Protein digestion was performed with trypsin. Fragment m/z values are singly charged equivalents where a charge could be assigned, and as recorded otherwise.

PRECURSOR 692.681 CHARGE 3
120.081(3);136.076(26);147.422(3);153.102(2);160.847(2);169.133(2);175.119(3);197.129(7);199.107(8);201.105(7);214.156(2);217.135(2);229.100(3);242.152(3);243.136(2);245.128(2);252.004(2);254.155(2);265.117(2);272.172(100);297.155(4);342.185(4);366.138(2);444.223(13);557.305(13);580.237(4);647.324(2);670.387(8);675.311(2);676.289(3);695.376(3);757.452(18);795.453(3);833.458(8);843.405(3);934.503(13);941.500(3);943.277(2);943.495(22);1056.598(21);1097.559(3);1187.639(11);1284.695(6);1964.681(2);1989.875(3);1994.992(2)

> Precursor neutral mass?
Taking the proton mass 1.00728 off the m/z and then multiplying by 3 gives 2075.021 Da.

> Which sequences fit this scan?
{"QLFDTVSSTYTYLLGDPR": "99%"}

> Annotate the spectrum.
272.172 y2, 136.076 Imm-Y, 557.305 y5, 444.223 y4, 934.503 y8, 670.387 y6, 833.458 y7, 175.119 y1, 1097.559 y9, 120.081 Imm-F, 242.152 b2, 265.117 internal-TY, 214.156 a2

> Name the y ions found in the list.
y1, y2, y4, y5, y6, y7, y8 and y9.